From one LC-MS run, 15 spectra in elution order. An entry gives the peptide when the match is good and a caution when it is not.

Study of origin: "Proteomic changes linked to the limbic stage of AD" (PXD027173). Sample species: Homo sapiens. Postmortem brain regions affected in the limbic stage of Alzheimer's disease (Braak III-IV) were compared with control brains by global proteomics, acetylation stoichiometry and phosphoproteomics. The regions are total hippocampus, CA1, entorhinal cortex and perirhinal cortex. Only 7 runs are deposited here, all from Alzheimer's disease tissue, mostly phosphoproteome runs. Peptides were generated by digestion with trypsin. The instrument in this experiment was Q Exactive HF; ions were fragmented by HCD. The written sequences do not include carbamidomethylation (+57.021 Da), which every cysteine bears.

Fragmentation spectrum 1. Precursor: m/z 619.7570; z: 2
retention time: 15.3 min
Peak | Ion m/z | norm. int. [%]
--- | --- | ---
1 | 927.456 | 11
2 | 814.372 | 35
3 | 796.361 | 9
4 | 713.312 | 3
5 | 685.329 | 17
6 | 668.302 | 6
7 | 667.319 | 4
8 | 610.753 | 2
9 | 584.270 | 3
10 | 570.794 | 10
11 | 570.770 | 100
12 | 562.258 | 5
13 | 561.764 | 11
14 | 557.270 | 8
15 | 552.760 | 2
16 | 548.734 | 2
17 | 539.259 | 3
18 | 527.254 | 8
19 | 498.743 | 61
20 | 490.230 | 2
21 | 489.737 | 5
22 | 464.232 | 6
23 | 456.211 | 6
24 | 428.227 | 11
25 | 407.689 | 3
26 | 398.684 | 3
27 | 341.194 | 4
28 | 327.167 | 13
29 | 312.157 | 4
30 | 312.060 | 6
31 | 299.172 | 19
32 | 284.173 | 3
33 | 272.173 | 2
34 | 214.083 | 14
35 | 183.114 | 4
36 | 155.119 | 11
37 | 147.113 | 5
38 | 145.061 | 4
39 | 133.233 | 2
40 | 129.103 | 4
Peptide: SGS(ph)IEQESGHK, probability 0.99
Observed mass: 1237.499 Da
Residues whose order the peaks leave open: S1-G2
Matched peaks: precursor-H3PO4^2+ = 570.770; y9-H3PO4^2+ = 498.743; y7 = 814.372; y6 = 685.329; b3-H3PO4 = 214.083; b4-H3PO4 = 327.167; y8 = 927.456; y4 = 428.227; y7-H2O = 796.361; y5 = 557.270; y10-H3PO4^2+ = 527.254; y6-NH3 = 668.302; b5-H3PO4 = 456.211; y8^2+ = 464.232; b3 = 312.060; y1 = 147.113; y3 = 341.194; y1-H2O = 129.103; y6-H2O = 667.319; b2 = 145.061; y5-H2O = 539.259; y7-H2O^2+ = 398.684; y2 = 284.173; y7^2+ = 407.689; b6-H3PO4 = 584.270; b7-H3PO4 = 713.312; precursor-H2O^2+ = 610.753

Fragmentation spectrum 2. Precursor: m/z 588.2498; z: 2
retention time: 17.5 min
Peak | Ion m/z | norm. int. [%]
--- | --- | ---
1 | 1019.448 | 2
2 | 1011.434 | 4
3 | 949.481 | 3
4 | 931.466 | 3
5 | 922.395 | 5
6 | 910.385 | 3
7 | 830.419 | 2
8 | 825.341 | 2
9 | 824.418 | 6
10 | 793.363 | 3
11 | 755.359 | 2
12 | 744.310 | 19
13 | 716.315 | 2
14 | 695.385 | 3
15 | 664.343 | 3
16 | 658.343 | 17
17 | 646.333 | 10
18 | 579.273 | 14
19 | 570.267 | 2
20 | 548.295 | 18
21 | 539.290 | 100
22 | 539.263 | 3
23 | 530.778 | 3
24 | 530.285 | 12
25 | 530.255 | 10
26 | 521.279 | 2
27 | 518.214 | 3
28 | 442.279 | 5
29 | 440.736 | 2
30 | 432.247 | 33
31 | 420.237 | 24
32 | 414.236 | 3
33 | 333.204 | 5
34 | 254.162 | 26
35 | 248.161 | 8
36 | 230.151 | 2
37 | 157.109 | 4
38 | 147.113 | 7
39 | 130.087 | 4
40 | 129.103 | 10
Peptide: no peptide assigned
Observed mass: 1174.485 Da

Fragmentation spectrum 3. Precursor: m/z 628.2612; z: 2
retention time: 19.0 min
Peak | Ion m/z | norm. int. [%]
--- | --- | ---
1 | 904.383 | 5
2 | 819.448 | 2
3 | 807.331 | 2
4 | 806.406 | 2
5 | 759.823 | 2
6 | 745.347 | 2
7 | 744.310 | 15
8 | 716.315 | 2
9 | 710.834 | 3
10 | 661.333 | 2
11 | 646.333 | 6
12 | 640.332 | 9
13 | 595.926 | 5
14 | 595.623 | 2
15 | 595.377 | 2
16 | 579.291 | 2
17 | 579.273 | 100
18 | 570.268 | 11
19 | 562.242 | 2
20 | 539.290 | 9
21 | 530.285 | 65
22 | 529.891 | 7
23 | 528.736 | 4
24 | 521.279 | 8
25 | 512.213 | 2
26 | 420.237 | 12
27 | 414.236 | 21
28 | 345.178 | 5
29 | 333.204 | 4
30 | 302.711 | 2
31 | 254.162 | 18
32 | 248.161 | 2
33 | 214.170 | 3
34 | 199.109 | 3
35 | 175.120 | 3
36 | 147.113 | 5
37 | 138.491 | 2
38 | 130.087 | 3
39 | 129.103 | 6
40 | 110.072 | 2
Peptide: RPPS(ph)PEPS(ph)TK, probability 0.95; or RPPS(ph)PEPST(ph)K, probability 0.05
Observed mass: 1254.508 Da
Residues whose order the peaks leave open: R1-P2, P3-E6, P7-S8
Matched peaks (first sequence): precursor-H3PO4^2+ = 579.273; y4-H3PO4 = 414.236; b2 = 254.162; b6 = 744.310; b4-H3PO4 = 420.237; y6-H3PO4 = 640.332; y1-H2O = 129.103; b6-H3PO4 = 646.333; y8-H3PO4 = 904.383; y1 = 147.113; b3-H2O = 333.204; y1-NH3 = 130.087; y4 = 512.213; a6 = 716.315; y2 = 248.161; y7-H3PO4 = 807.331

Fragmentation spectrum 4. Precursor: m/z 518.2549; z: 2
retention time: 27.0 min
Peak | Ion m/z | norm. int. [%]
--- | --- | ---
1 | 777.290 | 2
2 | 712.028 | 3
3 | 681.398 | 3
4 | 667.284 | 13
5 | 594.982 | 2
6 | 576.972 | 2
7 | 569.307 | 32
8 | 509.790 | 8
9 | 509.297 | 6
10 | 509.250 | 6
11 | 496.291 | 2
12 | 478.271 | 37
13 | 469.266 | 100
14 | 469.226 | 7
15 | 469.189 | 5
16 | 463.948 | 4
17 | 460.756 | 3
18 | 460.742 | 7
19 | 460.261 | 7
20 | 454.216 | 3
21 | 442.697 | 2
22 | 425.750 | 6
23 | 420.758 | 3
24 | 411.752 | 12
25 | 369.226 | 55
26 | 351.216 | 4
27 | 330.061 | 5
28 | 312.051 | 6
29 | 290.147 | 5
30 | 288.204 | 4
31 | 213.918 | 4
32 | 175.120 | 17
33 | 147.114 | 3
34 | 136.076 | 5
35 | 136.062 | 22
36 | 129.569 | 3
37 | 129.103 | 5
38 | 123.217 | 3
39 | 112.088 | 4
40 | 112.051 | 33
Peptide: DTLRT(ph)PPR, probability 0.80; or something else, probability 0.20
Observed mass: 1034.495 Da
Matched peaks: precursor-H3PO4^2+ = 469.266; y3 = 369.226; b5-H3PO4 = 569.307; y1 = 175.120; b5 = 667.284; y7-H3PO4^2+ = 411.752; y7^2+ = 460.742; precursor-H2O^2+ = 509.250; imm(R-NH3) = 112.088; y3-H2O = 351.216

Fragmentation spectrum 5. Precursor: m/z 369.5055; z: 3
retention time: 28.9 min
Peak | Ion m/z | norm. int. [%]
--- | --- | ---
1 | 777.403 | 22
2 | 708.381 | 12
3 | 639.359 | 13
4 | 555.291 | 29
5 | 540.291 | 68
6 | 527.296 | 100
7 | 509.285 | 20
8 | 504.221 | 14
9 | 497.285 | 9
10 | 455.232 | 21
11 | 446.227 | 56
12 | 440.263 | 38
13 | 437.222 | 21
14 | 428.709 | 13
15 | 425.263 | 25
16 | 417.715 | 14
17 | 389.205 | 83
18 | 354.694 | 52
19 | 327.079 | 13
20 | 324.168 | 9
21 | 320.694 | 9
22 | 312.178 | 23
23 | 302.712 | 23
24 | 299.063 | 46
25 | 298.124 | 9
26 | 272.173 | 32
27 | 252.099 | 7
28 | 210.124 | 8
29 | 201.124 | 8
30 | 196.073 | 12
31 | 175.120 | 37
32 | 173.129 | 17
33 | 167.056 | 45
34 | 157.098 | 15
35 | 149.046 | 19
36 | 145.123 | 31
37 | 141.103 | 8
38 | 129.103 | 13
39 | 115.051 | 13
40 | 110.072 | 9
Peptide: VGGSS(ph)VDLHR, probability 0.95
Observed mass: 1105.495 Da
Residues whose order the peaks leave open: G3-S5
Matched peaks: y4 = 540.291; y6-H3PO4^2+ = 354.694; y1 = 175.120; y3 = 425.263; y2 = 312.178; y9-H3PO4^2+ = 455.232; b2 = 157.098; y9^2+ = 504.221; a2 = 129.103; y5 = 639.359; y6-H3PO4 = 708.381; imm(H) = 110.072

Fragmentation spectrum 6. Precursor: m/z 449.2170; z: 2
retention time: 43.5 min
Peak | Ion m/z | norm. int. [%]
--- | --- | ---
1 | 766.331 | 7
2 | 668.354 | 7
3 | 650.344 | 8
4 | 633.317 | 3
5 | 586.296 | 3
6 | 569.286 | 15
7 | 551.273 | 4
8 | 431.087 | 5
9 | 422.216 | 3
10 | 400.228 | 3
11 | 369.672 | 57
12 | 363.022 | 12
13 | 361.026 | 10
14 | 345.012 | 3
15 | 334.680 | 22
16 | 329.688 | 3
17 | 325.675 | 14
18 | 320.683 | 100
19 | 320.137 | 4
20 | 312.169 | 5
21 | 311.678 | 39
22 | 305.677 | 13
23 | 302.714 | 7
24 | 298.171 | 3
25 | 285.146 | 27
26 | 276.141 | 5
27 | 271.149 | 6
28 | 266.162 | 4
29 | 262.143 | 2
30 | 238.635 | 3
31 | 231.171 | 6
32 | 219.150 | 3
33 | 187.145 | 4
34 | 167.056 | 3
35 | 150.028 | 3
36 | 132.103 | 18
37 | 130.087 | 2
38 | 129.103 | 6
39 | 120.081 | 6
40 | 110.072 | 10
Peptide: HKSS(ph)FVI, probability 0.75; or HKS(ph)SFVI, probability 0.25
Observed mass: 896.419 Da
Matched peaks (first sequence): b5-H3PO4^2+ = 285.146; b6-H3PO4^2+ = 334.680; y1 = 132.103; b5-H3PO4 = 569.286; imm(H) = 110.072; b6-H3PO4 = 668.354; b6 = 766.331; imm(F) = 120.081; y2 = 231.171; b2 = 266.162; precursor-H3PO4^2+ = 400.228; b4-H3PO4 = 422.216

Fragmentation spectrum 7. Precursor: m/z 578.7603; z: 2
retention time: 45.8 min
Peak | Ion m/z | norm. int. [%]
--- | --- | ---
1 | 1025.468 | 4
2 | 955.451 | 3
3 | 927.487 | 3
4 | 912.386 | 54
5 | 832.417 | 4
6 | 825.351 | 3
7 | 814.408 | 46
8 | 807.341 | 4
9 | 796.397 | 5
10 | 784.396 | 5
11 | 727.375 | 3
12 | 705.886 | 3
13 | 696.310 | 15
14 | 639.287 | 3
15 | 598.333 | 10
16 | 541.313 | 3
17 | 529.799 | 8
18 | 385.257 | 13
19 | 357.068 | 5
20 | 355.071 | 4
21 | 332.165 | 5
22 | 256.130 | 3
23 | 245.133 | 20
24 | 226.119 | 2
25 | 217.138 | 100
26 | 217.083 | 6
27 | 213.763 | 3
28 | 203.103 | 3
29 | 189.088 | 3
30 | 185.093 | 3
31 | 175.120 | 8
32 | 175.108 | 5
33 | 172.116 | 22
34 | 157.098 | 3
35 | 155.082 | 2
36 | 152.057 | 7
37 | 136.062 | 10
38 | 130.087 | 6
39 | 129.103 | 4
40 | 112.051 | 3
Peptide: MISEGSS(ph)PIR, probability 0.75; or MISEGS(ph)SPIR, probability 0.25
Observed mass: 1155.506 Da
Matched peaks (first sequence): a2 = 217.138; y8 = 912.386; y8-H3PO4 = 814.408; b2 = 245.133; y6 = 696.310; y3 = 385.257; y6-H3PO4 = 598.333; y1 = 175.120; SE internal = 217.083; b3 = 332.165; y7-H2O = 807.341; y9 = 1025.468; y7-H3PO4 = 727.375; y5 = 639.287; y9-H3PO4 = 927.487; y5-H3PO4 = 541.313; SE-CO internal = 189.088; y7 = 825.351

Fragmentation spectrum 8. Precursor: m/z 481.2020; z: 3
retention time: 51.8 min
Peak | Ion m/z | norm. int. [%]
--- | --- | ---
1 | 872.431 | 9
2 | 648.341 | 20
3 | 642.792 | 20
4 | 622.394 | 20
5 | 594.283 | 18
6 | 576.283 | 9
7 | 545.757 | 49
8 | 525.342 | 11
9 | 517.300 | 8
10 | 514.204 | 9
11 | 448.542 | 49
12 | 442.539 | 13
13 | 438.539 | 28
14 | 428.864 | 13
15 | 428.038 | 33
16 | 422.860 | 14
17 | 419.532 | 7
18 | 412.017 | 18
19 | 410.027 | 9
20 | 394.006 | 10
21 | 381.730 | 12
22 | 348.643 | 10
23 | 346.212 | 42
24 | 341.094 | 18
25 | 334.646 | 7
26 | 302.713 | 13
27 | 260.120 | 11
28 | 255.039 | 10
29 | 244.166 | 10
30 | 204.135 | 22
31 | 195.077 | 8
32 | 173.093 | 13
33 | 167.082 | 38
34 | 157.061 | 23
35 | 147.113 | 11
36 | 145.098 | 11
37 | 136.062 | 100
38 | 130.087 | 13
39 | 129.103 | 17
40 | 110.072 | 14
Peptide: SS(ph)PSMSHMEALGK, probability 0.55; or S(ph)SPSMSHMEALGK, probability 0.40
Observed mass: 1440.584 Da
Matched peaks (first sequence): precursor-H3PO4^3+ = 448.542; y10^2+ = 545.757; b2-H3PO4 = 157.061; y2 = 204.135; y6 = 648.341; y11^2+ = 594.283; y1-H2O = 129.103; imm(H) = 110.072; y1-NH3 = 130.087; y1 = 147.113; b2 = 255.039; b7-H3PO4^2+ = 348.643; b10-H3PO4^2+ = 514.204; y8 = 872.431; y5 = 517.300

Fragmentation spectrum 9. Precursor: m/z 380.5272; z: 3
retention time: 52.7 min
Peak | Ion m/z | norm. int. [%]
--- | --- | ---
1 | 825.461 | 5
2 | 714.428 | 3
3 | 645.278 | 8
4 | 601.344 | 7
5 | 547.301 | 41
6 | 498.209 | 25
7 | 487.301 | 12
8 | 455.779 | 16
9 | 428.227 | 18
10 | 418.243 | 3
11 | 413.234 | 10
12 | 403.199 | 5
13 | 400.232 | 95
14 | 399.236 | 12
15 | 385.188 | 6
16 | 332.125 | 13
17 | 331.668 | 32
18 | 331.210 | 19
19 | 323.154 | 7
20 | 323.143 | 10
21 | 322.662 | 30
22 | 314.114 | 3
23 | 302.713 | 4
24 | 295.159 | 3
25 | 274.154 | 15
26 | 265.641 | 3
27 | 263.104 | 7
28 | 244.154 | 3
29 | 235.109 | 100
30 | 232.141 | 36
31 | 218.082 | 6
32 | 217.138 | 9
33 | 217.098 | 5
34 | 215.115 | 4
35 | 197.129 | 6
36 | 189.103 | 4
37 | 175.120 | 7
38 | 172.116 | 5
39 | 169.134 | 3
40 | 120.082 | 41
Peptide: MLT(ph)INPSKR, probability 0.90
Observed mass: 1138.560 Da
Residues whose order the peaks leave open: M1-T3, P6-K8
Matched peaks: y8-H3PO4^2+ = 455.779; y4 = 487.301; y7-H3PO4^2+ = 399.236; a2 = 217.138; y5 = 601.344; y1 = 175.120; y4^2+ = 244.154; y6 = 714.428

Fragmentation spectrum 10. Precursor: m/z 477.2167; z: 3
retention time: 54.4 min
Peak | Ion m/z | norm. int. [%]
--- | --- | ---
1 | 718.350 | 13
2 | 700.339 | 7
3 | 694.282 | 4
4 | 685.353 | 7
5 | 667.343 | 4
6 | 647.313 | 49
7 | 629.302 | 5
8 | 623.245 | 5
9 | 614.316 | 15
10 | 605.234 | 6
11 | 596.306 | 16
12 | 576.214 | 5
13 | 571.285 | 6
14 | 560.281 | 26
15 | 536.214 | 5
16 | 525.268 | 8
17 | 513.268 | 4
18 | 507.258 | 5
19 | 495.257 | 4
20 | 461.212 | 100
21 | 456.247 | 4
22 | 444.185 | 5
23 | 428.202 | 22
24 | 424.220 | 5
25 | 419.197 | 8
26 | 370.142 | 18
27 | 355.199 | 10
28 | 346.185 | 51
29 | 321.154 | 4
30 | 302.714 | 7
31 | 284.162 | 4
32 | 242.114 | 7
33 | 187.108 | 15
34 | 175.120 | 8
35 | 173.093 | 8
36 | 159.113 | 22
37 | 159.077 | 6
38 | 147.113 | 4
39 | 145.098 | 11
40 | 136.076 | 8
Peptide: TAS(ph)LTSAASVDGNR, probability 0.80; or T(ph)ASLTSAASVDGNR, probability 0.10; or TASLT(ph)SAASVDGNR, probability 0.05
Observed mass: 1428.628 Da
Matched peaks (first sequence): y4 = 461.212; y3 = 346.185; y6 = 647.313; y5 = 560.281; SV-CO internal = 159.113; b7-H3PO4 = 614.316; SV internal = 187.108; y7 = 718.350; a2 = 145.098; b4-H3PO4 = 355.199; b2 = 173.093; y1 = 175.120; b3-H3PO4 = 242.114; y7-H2O = 700.339; b8-H3PO4 = 685.353; SA internal = 159.077; y6-H2O = 629.302; y4-NH3 = 444.185; b5-H2O = 536.214; b6-H2O = 623.245; b7-H2O = 694.282; b5-H3PO4 = 456.247

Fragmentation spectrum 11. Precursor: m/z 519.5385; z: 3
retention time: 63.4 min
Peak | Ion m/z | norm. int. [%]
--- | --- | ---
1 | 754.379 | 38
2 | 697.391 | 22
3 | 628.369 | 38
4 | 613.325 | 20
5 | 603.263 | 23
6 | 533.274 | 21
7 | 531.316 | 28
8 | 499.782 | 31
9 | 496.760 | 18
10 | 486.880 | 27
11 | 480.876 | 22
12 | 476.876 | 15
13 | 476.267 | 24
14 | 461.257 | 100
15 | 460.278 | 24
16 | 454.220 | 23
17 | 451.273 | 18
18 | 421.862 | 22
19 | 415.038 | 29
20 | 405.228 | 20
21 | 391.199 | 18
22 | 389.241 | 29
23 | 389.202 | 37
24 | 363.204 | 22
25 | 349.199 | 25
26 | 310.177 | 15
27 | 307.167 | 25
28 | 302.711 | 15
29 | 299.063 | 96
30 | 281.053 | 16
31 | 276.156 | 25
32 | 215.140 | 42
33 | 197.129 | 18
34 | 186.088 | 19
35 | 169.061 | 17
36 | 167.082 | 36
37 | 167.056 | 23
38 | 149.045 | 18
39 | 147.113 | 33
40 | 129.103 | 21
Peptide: SS(ph)PDNS(ph)PVHGMLR, probability 0.65; or S(ph)SPDNS(ph)PVHGMLR, probability 0.25
Observed mass: 1555.594 Da
Matched peaks (first sequence): precursor-H3PO4^3+ = 486.880; y5^2+ = 307.167; y4 = 476.267; y10^2+ = 603.263; y7^2+ = 405.228; y5 = 613.325; y9-H3PO4^2+ = 496.760

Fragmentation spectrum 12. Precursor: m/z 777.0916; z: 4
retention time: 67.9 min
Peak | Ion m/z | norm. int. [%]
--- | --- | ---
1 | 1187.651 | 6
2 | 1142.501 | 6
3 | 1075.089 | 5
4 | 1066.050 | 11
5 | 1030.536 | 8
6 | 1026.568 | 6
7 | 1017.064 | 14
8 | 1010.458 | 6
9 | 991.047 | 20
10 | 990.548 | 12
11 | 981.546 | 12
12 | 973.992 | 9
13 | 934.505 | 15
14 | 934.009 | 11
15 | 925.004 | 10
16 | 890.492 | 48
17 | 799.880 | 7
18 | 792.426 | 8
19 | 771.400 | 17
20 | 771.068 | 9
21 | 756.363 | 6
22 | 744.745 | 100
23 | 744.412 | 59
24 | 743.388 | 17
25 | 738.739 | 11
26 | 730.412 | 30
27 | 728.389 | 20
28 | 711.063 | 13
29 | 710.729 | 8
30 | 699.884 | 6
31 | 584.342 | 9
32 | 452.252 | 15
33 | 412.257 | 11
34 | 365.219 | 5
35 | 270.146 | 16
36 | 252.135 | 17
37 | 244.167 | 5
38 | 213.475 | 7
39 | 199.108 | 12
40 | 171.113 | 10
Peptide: GGSLGCQTEADSDTQSPQYLSATS(ph)PPKDK, probability 0.40; or GGSLGCQTEADSDTQSPQY(ph)LSATSPPKDK, probability 0.05; or GGSLGCQTEADSDTQSPQYLS(ph)ATSPPKDK, probability 0.05; or GGSLGCQTEADSDTQSPQYLSAT(ph)SPPKDK, probability 0.05; or something else, probability 0.45
Observed mass: 3104.337 Da
Matched peaks (first sequence): y5 = 584.342; y14^2+ = 799.880; y13^2+ = 756.363; y9 = 1010.458

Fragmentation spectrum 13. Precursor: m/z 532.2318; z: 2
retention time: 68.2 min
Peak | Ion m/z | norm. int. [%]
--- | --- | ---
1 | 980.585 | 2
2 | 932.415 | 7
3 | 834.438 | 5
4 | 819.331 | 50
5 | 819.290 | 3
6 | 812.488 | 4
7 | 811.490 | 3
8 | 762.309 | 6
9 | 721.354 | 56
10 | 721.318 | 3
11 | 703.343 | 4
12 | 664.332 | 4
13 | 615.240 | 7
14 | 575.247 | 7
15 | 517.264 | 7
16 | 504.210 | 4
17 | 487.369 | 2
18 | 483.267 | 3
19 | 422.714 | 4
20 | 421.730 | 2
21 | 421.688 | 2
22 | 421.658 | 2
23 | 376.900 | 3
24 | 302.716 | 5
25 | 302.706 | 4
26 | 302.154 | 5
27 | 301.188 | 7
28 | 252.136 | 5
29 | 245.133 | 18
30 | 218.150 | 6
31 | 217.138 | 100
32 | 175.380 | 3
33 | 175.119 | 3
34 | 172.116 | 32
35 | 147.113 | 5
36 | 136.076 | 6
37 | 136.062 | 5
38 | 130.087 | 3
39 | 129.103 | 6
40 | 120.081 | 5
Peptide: MIGFSET(ph)AK, probability 0.70; or MIGFS(ph)ETAK, probability 0.25
Observed mass: 1062.449 Da
Matched peaks (first sequence): a2 = 217.138; y7-H3PO4 = 721.354; y7 = 819.331; b2 = 245.133; y5-H3PO4 = 517.264; y5 = 615.240; y8 = 932.415; y3-H3PO4 = 301.188; y1-H2O = 129.103; y2 = 218.150; y6 = 762.309; y8-H3PO4 = 834.438; imm(F) = 120.081; b3 = 302.154; y1 = 147.113; y6-H3PO4 = 664.332; y1-NH3 = 130.087

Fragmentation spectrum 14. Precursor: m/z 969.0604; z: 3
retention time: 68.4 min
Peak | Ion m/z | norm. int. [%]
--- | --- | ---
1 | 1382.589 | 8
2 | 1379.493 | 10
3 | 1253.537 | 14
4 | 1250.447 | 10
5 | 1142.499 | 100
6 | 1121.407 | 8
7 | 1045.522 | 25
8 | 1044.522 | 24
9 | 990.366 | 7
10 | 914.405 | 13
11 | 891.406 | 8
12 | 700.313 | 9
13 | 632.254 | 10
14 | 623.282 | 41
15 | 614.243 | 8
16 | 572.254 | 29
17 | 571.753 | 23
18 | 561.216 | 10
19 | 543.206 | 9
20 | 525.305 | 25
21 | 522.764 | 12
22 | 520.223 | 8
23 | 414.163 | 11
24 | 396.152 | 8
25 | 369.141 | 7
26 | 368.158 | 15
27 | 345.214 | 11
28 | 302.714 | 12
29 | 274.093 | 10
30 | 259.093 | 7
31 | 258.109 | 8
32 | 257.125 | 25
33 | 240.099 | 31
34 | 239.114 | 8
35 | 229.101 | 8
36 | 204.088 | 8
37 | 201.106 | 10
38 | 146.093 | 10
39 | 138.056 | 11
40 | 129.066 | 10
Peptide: GSGTEEANEDMEEQQQPMYQPT(ph)PTK, probability 0.90
Observed mass: 2904.159 Da
Residues whose order the peaks leave open: G1-E6, N8-D10, P17-M18, Y19-Q20, P21-T22, P23-K25
Matched peaks: y9 = 1142.499; y5 = 623.282; EQ-H2O internal = 240.099; y9^2+ isotope = 572.254; QQ internal = 257.125; y9-H3PO4 isotope = 1045.522; y5-H3PO4 = 525.305; y9-H3PO4 = 1044.522; y9^2+ = 571.753; y10-NH3 = 1253.537; y7 = 914.405; y9-H3PO4^2+ = 522.764; y3 = 345.214; b5-H2O = 414.163; b7 = 632.254; PM-CO internal = 201.106; b6 = 561.216; b13 = 1379.493; b12 = 1250.447; b6-H2O = 543.206; QPMY internal = 520.223; b7-H2O = 614.243; PM internal = 229.101; EQ internal = 258.109; b11 = 1121.407; EE internal = 259.093; b10 = 990.366

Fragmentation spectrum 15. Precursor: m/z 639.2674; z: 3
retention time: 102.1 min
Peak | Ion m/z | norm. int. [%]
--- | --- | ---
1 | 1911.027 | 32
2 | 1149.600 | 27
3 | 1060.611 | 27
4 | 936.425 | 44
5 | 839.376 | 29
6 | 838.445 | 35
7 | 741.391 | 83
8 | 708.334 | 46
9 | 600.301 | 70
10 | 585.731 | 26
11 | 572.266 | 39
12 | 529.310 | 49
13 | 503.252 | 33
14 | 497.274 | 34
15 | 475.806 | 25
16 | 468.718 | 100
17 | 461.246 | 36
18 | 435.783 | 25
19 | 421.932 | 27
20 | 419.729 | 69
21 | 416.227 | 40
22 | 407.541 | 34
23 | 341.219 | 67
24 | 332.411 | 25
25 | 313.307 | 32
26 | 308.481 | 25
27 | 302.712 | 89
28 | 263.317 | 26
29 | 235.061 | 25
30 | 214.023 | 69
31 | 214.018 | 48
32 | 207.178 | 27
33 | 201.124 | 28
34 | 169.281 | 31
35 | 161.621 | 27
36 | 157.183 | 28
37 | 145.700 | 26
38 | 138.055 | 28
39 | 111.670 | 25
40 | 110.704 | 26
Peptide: S(ph)PSDLSPESPMLSS(ph)PPK, probability 0.40; or SPSDLS(ph)PESPMLSS(ph)PPK, probability 0.30; or SPSDLSPES(ph)PMLSS(ph)PPK, probability 0.05; or something else, probability 0.25
Observed mass: 1914.780 Da
Matched peaks (first sequence): y8^2+ = 468.718; y7-H3PO4 = 741.391; y8-H3PO4^2+ = 419.729; y3 = 341.219; y6 = 708.334; y8 = 936.425; y8-H3PO4 = 838.445; y5-H3PO4 = 497.274; y7 = 839.376